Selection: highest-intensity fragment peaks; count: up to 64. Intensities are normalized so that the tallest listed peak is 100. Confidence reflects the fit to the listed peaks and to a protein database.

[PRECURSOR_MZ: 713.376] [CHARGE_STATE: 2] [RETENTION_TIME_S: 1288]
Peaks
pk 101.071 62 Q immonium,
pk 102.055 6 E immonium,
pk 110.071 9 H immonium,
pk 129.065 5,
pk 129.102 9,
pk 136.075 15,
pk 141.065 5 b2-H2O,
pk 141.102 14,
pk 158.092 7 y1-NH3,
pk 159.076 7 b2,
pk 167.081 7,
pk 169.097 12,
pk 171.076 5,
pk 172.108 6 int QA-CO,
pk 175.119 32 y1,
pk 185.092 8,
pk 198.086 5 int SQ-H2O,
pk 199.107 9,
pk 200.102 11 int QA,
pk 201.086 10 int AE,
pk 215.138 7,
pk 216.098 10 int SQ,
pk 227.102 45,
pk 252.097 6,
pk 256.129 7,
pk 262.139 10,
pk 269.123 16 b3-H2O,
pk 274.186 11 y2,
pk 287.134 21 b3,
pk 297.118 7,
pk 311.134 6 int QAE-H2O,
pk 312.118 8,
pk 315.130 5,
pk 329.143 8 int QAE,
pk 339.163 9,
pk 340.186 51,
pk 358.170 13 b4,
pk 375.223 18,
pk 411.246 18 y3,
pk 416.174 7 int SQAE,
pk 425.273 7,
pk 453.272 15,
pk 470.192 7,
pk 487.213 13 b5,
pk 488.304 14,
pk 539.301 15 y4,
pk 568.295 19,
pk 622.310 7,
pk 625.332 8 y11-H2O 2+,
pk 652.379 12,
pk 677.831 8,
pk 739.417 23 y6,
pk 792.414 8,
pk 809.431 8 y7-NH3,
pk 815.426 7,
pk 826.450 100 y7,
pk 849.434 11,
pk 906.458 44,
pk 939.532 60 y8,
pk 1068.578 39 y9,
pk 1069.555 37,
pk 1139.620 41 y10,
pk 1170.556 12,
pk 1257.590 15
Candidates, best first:
* ASQAEISSLQHVR	99%
Chemical formula: C59H100N20O21; Theoretical neutral mass: 1424.7372 Da; Intensity explained: 55%; Backbone bonds with an ion: 10 of 12; Observed mass: 1424.737 Da; Order not shown by the fragments: A1-S2, S8-L9
Apparently also in the isolation window: APSTYGGGLSVSSSR/2 at m/z 713.35, with 169.097 b2; 256.129 b3; 622.310 y6; 792.414 y8; 849.434 y9; 906.458 y10

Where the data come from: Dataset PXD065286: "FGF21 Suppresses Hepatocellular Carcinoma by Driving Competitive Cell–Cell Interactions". The sample under study is from Canis lupus familiaris. Experimental condition: strain: MDCK; material: cells; genotype: FLAG-tagged ASK1 stable expression with tetracycline-inducible Scrib shRNA; extract: biotin switch, anti-FLAG immunoprecipitation of ASK1, trypsin digest. The peptides result from digestion with trypsin. Mass spectrometer: Q Exactive.